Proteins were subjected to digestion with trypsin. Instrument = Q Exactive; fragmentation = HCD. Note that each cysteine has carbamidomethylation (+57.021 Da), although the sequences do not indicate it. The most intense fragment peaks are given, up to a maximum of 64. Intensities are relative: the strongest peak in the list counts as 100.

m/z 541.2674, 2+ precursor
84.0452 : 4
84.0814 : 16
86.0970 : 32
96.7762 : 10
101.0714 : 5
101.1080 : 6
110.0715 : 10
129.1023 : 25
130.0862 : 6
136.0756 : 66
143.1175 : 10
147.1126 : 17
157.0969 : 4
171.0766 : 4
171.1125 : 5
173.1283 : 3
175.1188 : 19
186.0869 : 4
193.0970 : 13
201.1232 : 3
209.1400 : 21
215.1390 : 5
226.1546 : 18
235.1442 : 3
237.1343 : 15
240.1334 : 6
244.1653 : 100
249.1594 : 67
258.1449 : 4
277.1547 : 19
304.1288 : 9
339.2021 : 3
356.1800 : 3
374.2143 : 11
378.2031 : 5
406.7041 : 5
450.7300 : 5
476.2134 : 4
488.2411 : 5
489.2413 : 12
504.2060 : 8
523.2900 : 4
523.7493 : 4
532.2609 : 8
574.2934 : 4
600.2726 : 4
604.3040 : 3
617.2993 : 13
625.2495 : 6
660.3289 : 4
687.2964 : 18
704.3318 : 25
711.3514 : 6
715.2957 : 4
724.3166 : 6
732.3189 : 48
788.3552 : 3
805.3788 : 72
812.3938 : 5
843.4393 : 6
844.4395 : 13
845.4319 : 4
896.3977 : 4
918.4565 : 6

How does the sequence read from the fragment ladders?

Taking the precursor at m/z 541.2674 with its charge of 2+, we get a neutral mass of 1080.520 Da.

y ions in order from the C-terminus, measured from water plus a proton (19.018):
y1 175.1188: +156.1010 = R
y3 374.2143: +199.0955 = a gap that may be A + Q (this step gives no order)
y4 489.2413: +115.0270 = D
y5 617.2993: +128.0580 = Q
y6 704.3318: +87.0325 = S
y7 805.3788: +101.0470 = T
y8 918.4565: +113.0777 = L/I
From the last y ion to the intact peptide (MH+): 163.07 = Y

b ladder, starting at 1.007 for a proton, read from the N-terminus:
b2 277.1547: +276.1474 = a gap that may be L/I + Y (this step gives no order)
b3 378.2031: +101.0484 = T

Combined: YLTSQD{199.0955}R. These steps give only the mass of each gap. Each L may be isoleucine.

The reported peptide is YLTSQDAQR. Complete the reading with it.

199.0955 Da is AQ, whose residues add up to 199.096.
Peptide mass: 1080.520 Da (calculated).

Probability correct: 0.99
Peaks accounted for: y1+ (175.12) | y3+ (374.21) | y4+ (489.24) | y5+ (617.30) | y6+ (704.33) | y7+ (805.38) | y8+ (918.46) | b2+ (277.15) | b3+ (378.20) | y5-NH3+ (600.27) | y7-NH3+ (788.36) | y8-H2O++ (450.73) | a2+ (249.16) | prec-H2O++ (532.26) | int(LT) (215.14) | immonium Q-NH3 (84.05) | immonium L/I (86.10) | immonium Q (101.07) | immonium Y (136.08)